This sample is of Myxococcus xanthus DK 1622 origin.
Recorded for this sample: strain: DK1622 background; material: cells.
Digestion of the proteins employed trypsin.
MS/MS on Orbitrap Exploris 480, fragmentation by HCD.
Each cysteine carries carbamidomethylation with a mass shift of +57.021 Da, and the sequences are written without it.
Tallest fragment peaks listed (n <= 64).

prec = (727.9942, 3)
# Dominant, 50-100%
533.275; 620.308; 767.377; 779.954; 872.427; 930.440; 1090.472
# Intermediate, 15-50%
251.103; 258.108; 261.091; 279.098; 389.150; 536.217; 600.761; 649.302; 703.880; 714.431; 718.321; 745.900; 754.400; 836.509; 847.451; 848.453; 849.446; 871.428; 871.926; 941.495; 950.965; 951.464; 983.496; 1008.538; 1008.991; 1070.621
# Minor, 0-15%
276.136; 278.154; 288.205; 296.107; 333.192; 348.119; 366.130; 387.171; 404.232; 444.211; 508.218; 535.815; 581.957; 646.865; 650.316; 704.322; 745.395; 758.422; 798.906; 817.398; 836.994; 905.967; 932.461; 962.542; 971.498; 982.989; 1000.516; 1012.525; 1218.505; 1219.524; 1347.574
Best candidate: MEQFISVEQCYFSPSAMK (prob. 95%)
Molecular formula: C96H144N22O30S3 | Monoisotopic mass: 2180.9581 Da | Error: +1.2 ppm | Backbone bonds with an ion: 11 of 17 | Protein: glutathione transferase (MXAN_1427, Q1DCD9) | Protein positions: 93-110 | Organism: Myxococcus xanthus | Neutral mass: 2180.961 Da | Residues whose order the peaks leave open: M1-E2, S6-V7, E8-Q9, P14-A16, M17-K18
Marked peaks: 278.154 y(2)+; 533.275 y(5)+; 620.308 y(6)+; 767.377 y(7)+; 930.440 y(8)+; 1090.472 y(9)+; 1347.574 y(11)+; 261.091 b(2)+; 389.150 b(3)+; 536.217 b(4)+; 649.302 b(5)+; 600.761 y(10)-H2O++; 718.321 b(6)-H2O+; 817.398 b(7)-H2O+; 387.171 int PSAM; 444.211 int SVEQ